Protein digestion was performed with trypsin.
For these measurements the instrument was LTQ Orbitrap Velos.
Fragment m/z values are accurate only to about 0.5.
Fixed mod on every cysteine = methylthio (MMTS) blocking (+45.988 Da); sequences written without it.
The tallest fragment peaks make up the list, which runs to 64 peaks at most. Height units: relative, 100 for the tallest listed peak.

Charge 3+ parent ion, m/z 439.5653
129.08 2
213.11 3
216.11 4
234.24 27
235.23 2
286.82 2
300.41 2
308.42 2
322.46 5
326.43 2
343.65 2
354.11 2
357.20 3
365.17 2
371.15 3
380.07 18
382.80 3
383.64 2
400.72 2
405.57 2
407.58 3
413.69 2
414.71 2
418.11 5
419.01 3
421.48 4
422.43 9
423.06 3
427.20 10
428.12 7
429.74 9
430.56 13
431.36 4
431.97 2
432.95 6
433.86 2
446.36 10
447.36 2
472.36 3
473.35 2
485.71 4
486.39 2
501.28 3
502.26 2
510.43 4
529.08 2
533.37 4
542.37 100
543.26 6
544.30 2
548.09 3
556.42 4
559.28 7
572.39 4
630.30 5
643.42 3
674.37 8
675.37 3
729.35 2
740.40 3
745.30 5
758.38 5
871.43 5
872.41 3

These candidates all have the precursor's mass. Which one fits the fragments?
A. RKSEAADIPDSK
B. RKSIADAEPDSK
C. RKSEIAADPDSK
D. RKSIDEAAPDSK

Option: A; peptide: RKSEAADIPDSK. The b and y ion matches total 15 for A, 7 for B, 7 for C and 10 for D.

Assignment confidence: confident
Fragment assignments: 234.24 y2, 446.36 y4, 559.28 y5, 674.37 y6, 745.30 y7, 501.28 b4, 572.39 b5, 643.42 b6, 758.38 b7, 380.07 b7(2+), 871.43 b8, 542.37 b10(2+), 216.11 y2-H2O, 427.20 b8-H2O(2+), 447.36 y4+i, 675.37 y6+i, 872.41 b8+i